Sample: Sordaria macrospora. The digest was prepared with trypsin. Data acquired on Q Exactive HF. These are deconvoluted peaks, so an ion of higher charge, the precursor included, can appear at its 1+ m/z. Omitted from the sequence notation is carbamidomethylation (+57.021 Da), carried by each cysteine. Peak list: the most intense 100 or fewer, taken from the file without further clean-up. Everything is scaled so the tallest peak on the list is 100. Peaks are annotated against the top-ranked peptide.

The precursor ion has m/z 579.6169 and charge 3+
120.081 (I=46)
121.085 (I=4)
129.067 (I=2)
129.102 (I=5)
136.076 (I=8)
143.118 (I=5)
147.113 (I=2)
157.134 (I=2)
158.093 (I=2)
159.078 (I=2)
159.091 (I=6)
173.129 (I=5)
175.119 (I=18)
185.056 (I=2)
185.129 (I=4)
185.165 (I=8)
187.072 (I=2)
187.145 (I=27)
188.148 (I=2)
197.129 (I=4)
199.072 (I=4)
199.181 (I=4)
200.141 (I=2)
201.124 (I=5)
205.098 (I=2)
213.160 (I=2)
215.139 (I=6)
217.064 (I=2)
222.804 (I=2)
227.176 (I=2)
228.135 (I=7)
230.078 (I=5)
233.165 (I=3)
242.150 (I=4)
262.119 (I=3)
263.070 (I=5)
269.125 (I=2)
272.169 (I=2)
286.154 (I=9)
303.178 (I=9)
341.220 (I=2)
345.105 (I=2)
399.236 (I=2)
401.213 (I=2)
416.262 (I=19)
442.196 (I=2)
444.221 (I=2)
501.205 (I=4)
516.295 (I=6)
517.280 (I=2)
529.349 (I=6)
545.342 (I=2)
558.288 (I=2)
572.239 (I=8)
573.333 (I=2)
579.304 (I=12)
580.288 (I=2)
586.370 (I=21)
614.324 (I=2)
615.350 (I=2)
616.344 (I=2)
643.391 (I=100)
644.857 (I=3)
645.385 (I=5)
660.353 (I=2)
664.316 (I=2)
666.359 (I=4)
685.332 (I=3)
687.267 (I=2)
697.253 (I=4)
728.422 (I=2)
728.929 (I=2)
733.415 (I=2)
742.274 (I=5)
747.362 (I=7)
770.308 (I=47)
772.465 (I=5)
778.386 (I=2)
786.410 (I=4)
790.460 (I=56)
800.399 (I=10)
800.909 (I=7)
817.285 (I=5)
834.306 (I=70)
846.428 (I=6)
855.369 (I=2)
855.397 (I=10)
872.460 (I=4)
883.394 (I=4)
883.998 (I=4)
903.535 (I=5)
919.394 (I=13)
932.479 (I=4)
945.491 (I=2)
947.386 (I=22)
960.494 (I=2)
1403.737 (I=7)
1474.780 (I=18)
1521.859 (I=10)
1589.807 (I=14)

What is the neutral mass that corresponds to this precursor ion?
Subtract 1.00728 from the m/z and multiply the result by 3: 1735.829 Da.

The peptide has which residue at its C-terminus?
That is arginine (R).

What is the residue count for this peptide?
Its length is 15 residues.

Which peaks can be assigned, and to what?
m/z 120.081: immonium F
m/z 121.085: immonium F 13C
m/z 158.093: y1-NH3+
m/z 159.078: int(DA-CO)
m/z 175.119: y1+
m/z 187.072: int(DA)
m/z 199.072: b2-CH4SO+
m/z 199.181: int(LI-CO)
m/z 205.098: int(FG)
m/z 227.176: int(LI)
m/z 228.135: int(GGL)
m/z 230.078: int(ND)
m/z 242.150: int(IQ)
m/z 262.119: int(FGG)
m/z 263.070: b2+
m/z 286.154: y2-NH3+
m/z 303.178: y2+
m/z 341.220: int(GGLI)
m/z 399.236: y3-NH3+
m/z 416.262: y3+
m/z 501.205: int(DRND)
m/z 529.349: y4+
m/z 558.288: precursor-CH4SO+++
m/z 586.370: y5+
m/z 643.391: y6+
m/z 644.857: y11++
m/z 770.308: b7-CH4SO+
m/z 790.460: y7+
m/z 817.285: b7-NH3+
m/z 834.306: b7+
m/z 883.394: b8-CH4SO+
m/z 903.535: y8+
m/z 919.394: a8+
m/z 947.386: b8+
m/z 1403.737: y12+
m/z 1474.780: y13+
m/z 1589.807: y14+

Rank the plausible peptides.
M[Oxidation]DADRNDLFGGLIQR
Confidence: 0.99
Other possibilities: none